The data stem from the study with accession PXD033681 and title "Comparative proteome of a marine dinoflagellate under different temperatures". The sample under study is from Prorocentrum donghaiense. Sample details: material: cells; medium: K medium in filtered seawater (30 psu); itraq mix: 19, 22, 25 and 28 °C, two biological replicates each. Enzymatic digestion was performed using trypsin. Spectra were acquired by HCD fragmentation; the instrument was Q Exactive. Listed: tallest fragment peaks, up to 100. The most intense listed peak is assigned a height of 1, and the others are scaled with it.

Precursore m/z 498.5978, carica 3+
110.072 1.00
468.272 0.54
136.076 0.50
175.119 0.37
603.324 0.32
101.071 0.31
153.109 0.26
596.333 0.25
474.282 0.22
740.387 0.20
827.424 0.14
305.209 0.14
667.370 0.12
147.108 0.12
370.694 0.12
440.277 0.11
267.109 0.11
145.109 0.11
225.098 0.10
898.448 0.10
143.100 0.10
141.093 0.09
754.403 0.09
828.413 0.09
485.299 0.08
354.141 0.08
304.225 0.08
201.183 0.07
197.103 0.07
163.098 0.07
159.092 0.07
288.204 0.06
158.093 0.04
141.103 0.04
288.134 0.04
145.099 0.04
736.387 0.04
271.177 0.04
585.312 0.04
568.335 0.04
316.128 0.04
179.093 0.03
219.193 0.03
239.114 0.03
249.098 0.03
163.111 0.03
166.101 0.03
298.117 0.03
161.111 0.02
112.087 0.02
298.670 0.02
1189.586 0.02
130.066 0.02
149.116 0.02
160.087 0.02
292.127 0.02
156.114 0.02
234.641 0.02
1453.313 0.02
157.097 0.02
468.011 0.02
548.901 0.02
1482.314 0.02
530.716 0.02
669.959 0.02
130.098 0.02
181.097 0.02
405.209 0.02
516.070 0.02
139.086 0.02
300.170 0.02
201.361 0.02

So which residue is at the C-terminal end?
Arginine, i.e. R.

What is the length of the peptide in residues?
Peptide length = 9 residues.

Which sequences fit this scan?
[iTRAQ8plex]-YQASHEWLR
Posterior probability: 99%

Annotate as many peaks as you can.
101.071 = imm Q, 110.072 = imm H, 112.087 = imm R-NH3, 136.076 = imm Y, 158.093 = y1-NH3, 159.092 = imm W, 175.119 = y1, 197.103 = int SH-CO, 225.098 = int SH, 239.114 = int HE-CO, 249.098 = int HE-H2O, 267.109 = int HE, 271.177 = y2-NH3, 288.134 = int EW-CO, 288.204 = y2, 298.117 = int EW-H2O, 300.170 = int WL, 316.128 = int EW, 354.141 = int SHE, 370.694 = y5^2, 405.209 = y6-H2O^2, 440.277 = a1, 468.272 = b1, 474.282 = y3, 568.335 = a2, 585.312 = y4-H2O, 596.333 = b2, 603.324 = y4, 667.370 = b3, 736.387 = b4-H2O, 740.387 = y5, 754.403 = b4, 898.448 = y7

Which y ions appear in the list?
y1, y2, y3, y4, y5 and y7.

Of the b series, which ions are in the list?
b1, b2, b3 and b4.

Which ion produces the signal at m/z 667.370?
m/z 667.370 is assigned as b3, that is, the first 3 residues (YQA), charge 1+.

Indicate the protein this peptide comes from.
Lipoyl-binding domain-containing protein (PCOR1329_LOCUS10835, A0ABN9QDN6, Prorocentrum cordatum), residues 1027 to 1035 (other genes whose proteins hold it: 1).